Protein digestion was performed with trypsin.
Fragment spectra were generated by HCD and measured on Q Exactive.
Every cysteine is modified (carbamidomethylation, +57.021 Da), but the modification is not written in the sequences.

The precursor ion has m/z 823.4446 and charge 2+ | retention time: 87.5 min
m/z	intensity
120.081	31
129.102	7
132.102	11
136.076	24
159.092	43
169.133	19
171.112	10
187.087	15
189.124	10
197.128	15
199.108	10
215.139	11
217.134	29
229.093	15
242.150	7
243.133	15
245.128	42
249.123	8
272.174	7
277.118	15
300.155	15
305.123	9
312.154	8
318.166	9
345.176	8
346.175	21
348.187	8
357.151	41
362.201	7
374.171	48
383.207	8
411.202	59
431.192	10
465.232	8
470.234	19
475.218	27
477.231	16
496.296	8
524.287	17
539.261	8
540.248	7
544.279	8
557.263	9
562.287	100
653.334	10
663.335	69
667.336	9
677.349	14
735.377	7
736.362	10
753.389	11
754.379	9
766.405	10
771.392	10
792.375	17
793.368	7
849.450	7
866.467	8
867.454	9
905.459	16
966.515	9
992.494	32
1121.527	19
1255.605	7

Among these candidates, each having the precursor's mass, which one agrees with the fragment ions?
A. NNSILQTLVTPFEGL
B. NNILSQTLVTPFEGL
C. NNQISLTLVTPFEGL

Answer: C
The b and y ion matches total 8 for A, 8 for B and 11 for C.

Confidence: high, 99%
Fragment matches:
mz,ion
120.081,imm F
132.102,y1
171.112,y2-H2O
189.124,y2
229.093,b2
300.155,y3-H2O
318.166,y3
346.175,int TPF
357.151,b3
374.171,int PFE
431.192,int PFEG
465.232,y4
470.234,b4
475.218,int TPFE
539.261,b5-H2O
540.248,b5-NH3
544.279,y5-H2O
557.263,b5
562.287,y5
653.334,b6-NH3
663.335,y6
753.389,b7-H2O
754.379,b7-NH3
771.392,b7
866.467,b8-H2O
867.454,b8-NH3
966.515,b9-NH3